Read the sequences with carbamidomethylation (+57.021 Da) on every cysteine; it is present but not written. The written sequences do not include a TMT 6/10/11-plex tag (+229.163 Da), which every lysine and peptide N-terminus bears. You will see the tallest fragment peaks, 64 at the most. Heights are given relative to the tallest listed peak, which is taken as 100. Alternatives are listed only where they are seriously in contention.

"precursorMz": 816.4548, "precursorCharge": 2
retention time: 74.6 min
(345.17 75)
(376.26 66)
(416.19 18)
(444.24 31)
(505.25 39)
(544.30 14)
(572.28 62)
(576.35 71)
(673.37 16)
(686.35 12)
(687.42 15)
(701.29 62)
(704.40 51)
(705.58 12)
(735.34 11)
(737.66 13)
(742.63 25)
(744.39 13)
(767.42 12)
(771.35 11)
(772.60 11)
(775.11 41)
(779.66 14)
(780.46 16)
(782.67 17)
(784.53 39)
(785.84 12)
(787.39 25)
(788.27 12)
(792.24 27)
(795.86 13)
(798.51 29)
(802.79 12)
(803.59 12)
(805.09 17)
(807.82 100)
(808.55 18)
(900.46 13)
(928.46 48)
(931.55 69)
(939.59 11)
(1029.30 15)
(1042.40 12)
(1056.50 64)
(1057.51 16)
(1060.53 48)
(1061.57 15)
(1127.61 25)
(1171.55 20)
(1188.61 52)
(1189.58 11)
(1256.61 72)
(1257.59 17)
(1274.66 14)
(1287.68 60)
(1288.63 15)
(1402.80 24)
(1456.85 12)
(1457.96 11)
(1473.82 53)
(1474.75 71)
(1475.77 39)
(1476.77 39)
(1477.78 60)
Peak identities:
376.26 → y1
505.25 → y2
576.35 → y3
704.40 → y4
931.55 → y6
1060.53 → y7
1188.61 → y8
1287.68 → y9
345.17 → b1
444.24 → b2
572.28 → b3
701.29 → b4
928.46 → b6
1056.50 → b7
1127.61 → b8
1256.61 → b9
686.35 → y4-H2O
687.42 → y4-NH3
1171.55 → y8-NH3
416.19 → a2
544.30 → a3
673.37 → a4
787.39 → a5
900.46 → a6
705.58 → y4 13C
1057.51 → b7 13C
1061.57 → y7 13C
1189.58 → y8 13C
1257.59 → b9 13C
1288.63 → y9 13C
Interpretation: DVQENLQAEK (very high, 99%)
PTMs: only the fixed ones
Elemental formula: C64[13C]8H120N16[15N]2O24
Intensity explained: 57%
Source protein: Rod cGMP-specific 3',5'-cyclic phosphodiesterase subunit alpha (Pde6a, P27664)
Location: 67-76
Species: Mus musculus
Order taken from the database: N5-L6

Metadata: The material is from Mus musculus. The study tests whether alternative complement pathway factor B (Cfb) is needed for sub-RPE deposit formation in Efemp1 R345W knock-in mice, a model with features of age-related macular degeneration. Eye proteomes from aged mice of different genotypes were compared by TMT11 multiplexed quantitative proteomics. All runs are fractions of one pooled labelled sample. Digestion protease: trypsin. Acquired on Orbitrap Fusion Lumos with CID. The fragment scans are low resolution (about ±0.5 m/z).